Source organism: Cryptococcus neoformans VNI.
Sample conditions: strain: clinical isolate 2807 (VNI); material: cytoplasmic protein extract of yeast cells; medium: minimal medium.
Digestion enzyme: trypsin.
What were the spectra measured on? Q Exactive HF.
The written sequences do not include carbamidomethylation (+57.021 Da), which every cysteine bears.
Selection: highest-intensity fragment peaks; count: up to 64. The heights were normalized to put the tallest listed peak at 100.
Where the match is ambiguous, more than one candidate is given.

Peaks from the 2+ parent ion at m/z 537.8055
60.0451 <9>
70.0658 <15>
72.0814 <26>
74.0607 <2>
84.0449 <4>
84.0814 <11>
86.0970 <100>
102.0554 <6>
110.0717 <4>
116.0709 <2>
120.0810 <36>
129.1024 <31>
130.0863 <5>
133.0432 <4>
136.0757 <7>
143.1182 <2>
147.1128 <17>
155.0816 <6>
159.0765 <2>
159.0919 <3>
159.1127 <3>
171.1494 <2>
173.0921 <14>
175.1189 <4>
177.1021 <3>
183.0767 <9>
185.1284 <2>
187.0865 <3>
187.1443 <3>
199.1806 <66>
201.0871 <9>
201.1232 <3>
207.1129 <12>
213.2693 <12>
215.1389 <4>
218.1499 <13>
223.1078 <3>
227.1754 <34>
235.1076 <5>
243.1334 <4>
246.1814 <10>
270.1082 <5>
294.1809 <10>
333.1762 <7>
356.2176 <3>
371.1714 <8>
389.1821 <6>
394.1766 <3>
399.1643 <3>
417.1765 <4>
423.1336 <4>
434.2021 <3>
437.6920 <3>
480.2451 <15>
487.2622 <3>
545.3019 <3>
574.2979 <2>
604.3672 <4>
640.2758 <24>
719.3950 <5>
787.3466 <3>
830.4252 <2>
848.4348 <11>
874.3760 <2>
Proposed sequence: ILEDGTTVKV (very likely)
PTMs: none | Mass error: -0.4 ppm | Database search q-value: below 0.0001 | Taxon: Cryptococcus neoformans
Annotation:
60.0451 <9> (unknown)
70.0658 <15> (unknown)
72.0814 <26> (Imm-V)
74.0607 <2> (Imm-T)
84.0449 <4> (Imm-E-H2O)
84.0814 <11> (Imm-K-NH3)
86.0970 <100> (Imm-L/I)
102.0554 <6> (Imm-E)
110.0717 <4> (unknown)
116.0709 <2> (unknown)
120.0810 <36> (unknown)
129.1024 <31> (unknown)
130.0863 <5> (unknown)
133.0432 <4> (unknown)
136.0757 <7> (unknown)
143.1182 <2> (unknown)
147.1128 <17> (unknown)
155.0816 <6> (unknown)
159.0765 <2> (internal GT)
159.0919 <3> (unknown)
159.1127 <3> (unknown)
171.1494 <2> (unknown)
173.0921 <14> (unknown)
175.1189 <4> (unknown)
177.1021 <3> (unknown)
183.0767 <9> (unknown)
185.1284 <2> (unknown)
187.0865 <3> (unknown)
187.1443 <3> (unknown)
199.1806 <66> (a2)
201.0871 <9> (unknown)
201.1232 <3> (internal TV)
207.1129 <12> (unknown)
213.2693 <12> (unknown)
215.1389 <4> (internal LE-CO)
218.1499 <13> (unknown)
223.1078 <3> (unknown)
227.1754 <34> (b2)
235.1076 <5> (unknown)
243.1334 <4> (internal LE)
246.1814 <10> (y2)
270.1082 <5> (unknown)
294.1809 <10> (unknown)
333.1762 <7> (unknown)
356.2176 <3> (b3)
371.1714 <8> (unknown)
389.1821 <6> (unknown)
394.1766 <3> (unknown)
399.1643 <3> (unknown)
417.1765 <4> (unknown)
423.1336 <4> (unknown)
434.2021 <3> (unknown)
437.6920 <3> (unknown)
480.2451 <15> (unknown)
487.2622 <3> (unknown)
545.3019 <3> (unknown)
574.2979 <2> (unknown)
604.3672 <4> (y6)
640.2758 <24> (unknown)
719.3950 <5> (y7)
787.3466 <3> (unknown)
830.4252 <2> (y8-H2O)
848.4348 <11> (y8)
874.3760 <2> (unknown)
Likely also present: EASFCFDAK/2 at m/z 537.73, with y1 147.1128, b2 201.0871, y2 218.1499, y3 333.1762, y4 480.2451, y5 640.2758, y6 787.3466, y7 874.3760